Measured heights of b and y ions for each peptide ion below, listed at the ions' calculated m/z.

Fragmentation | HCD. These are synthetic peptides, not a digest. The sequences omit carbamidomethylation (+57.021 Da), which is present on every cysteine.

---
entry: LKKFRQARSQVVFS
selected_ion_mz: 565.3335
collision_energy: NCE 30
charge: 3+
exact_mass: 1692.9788
mz_array: [106.050, 242.186, 253.118, 337.229, 352.187, 514.827, 558.343, 622.373, 662.860, 671.907, 721.441, 726.907, 790.955, 794.975]
intensity_array: [10, 1, 24, 1, 1, 1, 1, 7, 2, 46, 100, 15, 3, 25]
assignment: ["y1", "b2", "y2", "b5++", "y3", "b8++", "b9++", "b10++", "y11++", "b11++", "b12++", "y12++", "y13++", "b13++"]

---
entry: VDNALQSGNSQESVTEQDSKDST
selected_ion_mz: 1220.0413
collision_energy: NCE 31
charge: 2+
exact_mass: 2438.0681
mz_array: [215.103, 329.146, 400.183, 450.219, 513.267, 537.251, 641.325, 652.278, 728.357, 780.337, 785.379, 899.422, 909.380, 963.912, 986.454, 1010.427, 1020.454, 1109.496, 1114.512, 1196.528, 1243.555, 1325.570, 1330.587, 1429.655, 1453.629, 1540.661, 1654.704, 1711.725, 1798.757, 1926.816]
intensity_array: [12, 57, 100, 32, 42, 51, 24, 45, 13, 40, 3, 8, 34, 2, 11, 85, 3, 15, 3, 34, 5, 15, 3, 3, 5, 12, 4, 10, 19, 5]
assignment: ["b2", "b3", "b4", "y4", "b5", "y5", "b6", "y6", "b7", "y7", "b8", "b9", "y8", "y18++", "b10", "y9", "y19++", "y10", "b11", "y11", "b12", "y12", "b13", "b14", "y13", "y14", "y15", "y16", "y17", "y18"]

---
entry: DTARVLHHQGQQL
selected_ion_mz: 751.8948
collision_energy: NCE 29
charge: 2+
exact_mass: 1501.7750
mz_array: [260.160, 388.219, 444.220, 445.241, 465.749, 529.778, 530.288, 543.289, 558.289, 573.299, 622.318, 643.857, 656.373, 686.347, 694.381, 710.358, 793.432, 847.417, 930.490, 1058.549, 1059.569, 1115.570]
intensity_array: [11, 5, 7, 6, 7, 40, 15, 9, 8, 21, 62, 7, 40, 100, 48, 58, 74, 32, 51, 16, 14, 12]
assignment: ["y2", "y3", "b4", "y4", "b8++", "b9++", "y9++", "b5", "b10++", "y5", "b11++", "y11++", "b6", "b12++", "y12++", "y6", "b7", "y7", "b8", "b9", "y9", "b10"]

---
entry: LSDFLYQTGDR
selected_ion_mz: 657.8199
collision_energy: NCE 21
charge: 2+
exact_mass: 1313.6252
mz_array: [175.119, 201.123, 290.146, 316.150, 347.167, 426.714, 448.215, 463.219, 500.248, 557.762, 601.278, 739.337, 852.421, 867.425, 968.472, 999.489, 1025.494, 1114.516, 1140.521, 1201.548]
intensity_array: [3, 14, 3, 16, 12, 1, 23, 28, 3, 8, 6, 100, 36, 7, 3, 15, 1, 23, 1, 10]
assignment: ["y1", "b2", "y2", "b3", "y3", "y7++", "y4", "b4", "y8++", "y9++", "y10++", "y6", "y7", "b7", "b8", "y8", "b9", "y9", "b10", "y10"]

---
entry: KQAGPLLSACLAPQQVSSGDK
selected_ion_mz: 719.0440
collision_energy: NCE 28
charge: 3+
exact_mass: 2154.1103
mz_array: [147.113, 406.193, 433.758, 473.235, 493.225, 508.754, 513.774, 570.316, 592.294, 595.356, 605.834, 708.440, 718.390, 720.352, 848.411, 866.509, 945.464, 1016.501, 1026.540, 1129.585, 1139.624, 1210.661]
intensity_array: [7, 3, 2, 50, 10, 9, 9, 5, 8, 7, 2, 8, 62, 7, 7, 7, 100, 24, 13, 7, 3, 15]
assignment: ["y1", "y4", "b9++", "y9++", "y5", "y10++", "b10++", "b11++", "y6", "b6", "b12++", "b7", "b14++", "y7", "y8", "b9", "y9", "y10", "b10", "y11", "b11", "b12"]

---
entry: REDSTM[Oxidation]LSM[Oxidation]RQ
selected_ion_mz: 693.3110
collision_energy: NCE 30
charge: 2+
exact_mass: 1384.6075
mz_array: [147.076, 286.151, 303.178, 401.178, 450.213, 488.210, 589.258, 620.276, 650.329, 736.293, 849.377, 936.409, 985.444, 1083.445, 1100.471, 1229.514]
intensity_array: [9, 29, 6, 100, 3, 5, 6, 38, 3, 8, 11, 7, 24, 7, 4, 3]
assignment: ["y1", "b2", "y2", "b3", "y3", "b4", "b5", "b10++", "y5", "b6", "b7", "b8", "y8", "b9", "y9", "y10"]

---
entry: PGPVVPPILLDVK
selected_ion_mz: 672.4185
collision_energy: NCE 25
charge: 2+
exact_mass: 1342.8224
mz_array: [147.113, 155.081, 246.181, 252.134, 351.203, 361.208, 447.787, 450.271, 474.292, 497.321, 547.324, 587.376, 595.381, 623.892, 757.461, 797.513, 870.545, 894.566, 983.629, 993.634, 1092.703, 1098.656, 1189.755, 1197.724, 1246.777]
intensity_array: [1, 2, 5, 1, 20, 1, 2, 57, 1, 1, 1, 1, 28, 3, 1, 3, 1, 100, 1, 17, 3, 4, 1, 1, 3]
assignment: ["y1", "b2", "y2", "b3", "b4", "y3", "y8++", "b5", "y4", "y9++", "b6", "y5", "y11++", "y12++", "b8", "y7", "b9", "y8", "b10", "y9", "y10", "b11", "y11", "b12", "y12"]

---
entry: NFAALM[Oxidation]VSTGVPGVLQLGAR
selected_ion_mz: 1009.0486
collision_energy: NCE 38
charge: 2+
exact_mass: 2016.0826
mz_array: [175.119, 262.119, 303.178, 333.156, 404.193, 416.262, 517.277, 544.320, 657.404, 664.312, 910.547, 1009.615, 1066.637, 1167.684, 1254.716, 1353.785]
intensity_array: [25, 35, 4, 41, 25, 4, 8, 3, 4, 3, 100, 40, 28, 17, 49, 24]
assignment: ["y1", "b2", "y3", "b3", "b4", "y4", "b5", "y5", "y6", "b6", "y9", "y10", "y11", "y12", "y13", "y14"]

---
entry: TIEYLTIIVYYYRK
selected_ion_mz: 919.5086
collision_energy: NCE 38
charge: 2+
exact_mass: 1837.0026
mz_array: [147.113, 215.139, 344.182, 792.404, 891.472, 1004.556, 1117.641, 1218.688, 1331.772, 1494.836]
intensity_array: [36, 88, 87, 59, 59, 96, 46, 100, 37, 26]
assignment: ["y1", "b2", "b3", "y5", "y6", "y7", "y8", "y9", "y10", "y11"]

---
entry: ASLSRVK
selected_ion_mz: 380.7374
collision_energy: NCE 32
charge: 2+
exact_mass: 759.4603
mz_array: [147.113, 159.076, 245.161, 246.181, 301.703, 345.219, 402.282, 489.314, 515.294, 602.398, 614.362, 689.430]
intensity_array: [15, 20, 1, 3, 21, 32, 7, 100, 6, 70, 2, 45]
assignment: ["y1", "b2", "y4++", "y2", "y5++", "y6++", "y3", "y4", "b5", "y5", "b6", "y6"]

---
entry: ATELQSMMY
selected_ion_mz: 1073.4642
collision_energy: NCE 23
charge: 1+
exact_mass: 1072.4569
mz_array: [173.092, 302.135, 313.122, 415.219, 444.162, 531.194, 543.277, 630.309, 659.253, 761.350, 772.337, 892.390, 901.379]
intensity_array: [3, 21, 4, 33, 2, 5, 54, 52, 33, 100, 17, 93, 3]
assignment: ["b2", "b3", "y2", "b4", "y3", "y4", "b5", "b6", "y5", "b7", "y6", "b8", "y7"]

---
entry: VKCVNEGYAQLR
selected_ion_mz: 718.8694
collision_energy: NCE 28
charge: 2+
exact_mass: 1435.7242
mz_array: [175.119, 228.171, 288.203, 388.201, 416.262, 487.299, 601.313, 605.288, 650.362, 669.335, 707.383, 730.355, 787.377, 836.426, 950.469, 1021.477, 1049.537, 1149.536, 1209.568, 1262.620, 1337.663]
intensity_array: [8, 34, 5, 28, 5, 14, 5, 11, 8, 54, 44, 10, 2, 20, 60, 2, 38, 3, 100, 2, 1]
assignment: ["y1", "b2", "y2", "b3", "y3", "y4", "b5", "y10++", "y5", "y11++", "y6", "b6", "b7", "y7", "y8", "b9", "y9", "b10", "y10", "b11", "y11"]

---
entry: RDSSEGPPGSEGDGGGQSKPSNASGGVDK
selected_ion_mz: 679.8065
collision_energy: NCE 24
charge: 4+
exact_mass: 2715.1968
mz_array: [147.113, 262.140, 272.135, 288.125, 316.635, 359.167, 361.208, 365.162, 413.688, 418.230, 442.199, 446.199, 466.228, 475.251, 482.571, 485.715, 520.913, 530.275, 539.920, 550.236, 562.283, 573.791, 575.242, 578.747, 582.935, 595.926, 611.945, 632.263, 633.320, 636.260, 637.820, 657.288, 663.303, 664.771, 666.331, 693.282, 694.842, 695.654, 714.661, 718.981, 721.793, 723.353, 729.316, 747.363, 757.676, 780.866, 785.822, 809.377, 826.369, 829.338, 834.395, 873.898, 883.390, 893.385, 917.414, 931.448, 941.912, 945.925, 970.422, 985.428, 994.451, 1042.978, 1059.543, 1071.488, 1099.465, 1146.575, 1156.487, 1271.513, 1445.698]
intensity_array: [1, 1, 1, 2, 7, 1, 1, 18, 19, 1, 9, 3, 3, 1, 1, 10, 1, 1, 2, 7, 2, 3, 17, 4, 2, 1, 3, 100, 1, 4, 1, 1, 7, 2, 6, 1, 9, 36, 9, 1, 1, 27, 8, 1, 1, 15, 1, 62, 1, 1, 1, 20, 9, 1, 12, 8, 1, 19, 5, 13, 65, 1, 1, 1, 2, 1, 1, 1, 1]
assignment: ["y1", "y2", "b2", "b5++", "b6++", "b3", "y3", "b7++", "b8++", "y4", "b9++", "b4", "y10++", "y5", "y16+++", "b10++", "y17+++", "y11++", "y18+++", "b11++", "y6", "y12++", "b5", "b12++", "y19+++", "b19+++", "y20+++", "b6", "y7", "b13++", "y13++", "b21+++", "y22+++", "b14++", "y14++", "b15++", "y15++", "y23+++", "y24+++", "b23+++", "b16++", "y16++", "b7", "y8", "y25+++", "y17++", "b17++", "y18++", "b8", "b18++", "y9", "y19++", "b9", "b19++", "y20++", "y10", "b20++", "y21++", "b10", "b21++", "y22++", "y23++", "y11", "y24++", "b11", "y12", "b12", "b13", "y16"]

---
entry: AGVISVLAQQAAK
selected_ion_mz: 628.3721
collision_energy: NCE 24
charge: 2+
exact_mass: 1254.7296
mz_array: [129.066, 147.113, 218.150, 228.134, 289.187, 341.218, 417.246, 428.250, 514.809, 527.319, 545.304, 616.341, 640.403, 711.440, 729.425, 828.494, 915.526, 1028.610]
intensity_array: [3, 22, 12, 59, 7, 29, 11, 13, 16, 18, 25, 68, 12, 3, 89, 32, 100, 20]
assignment: ["b2", "y1", "y2", "b3", "y3", "b4", "y4", "b5", "y10++", "b6", "y5", "y6", "b7", "b8", "y7", "y8", "y9", "y10"]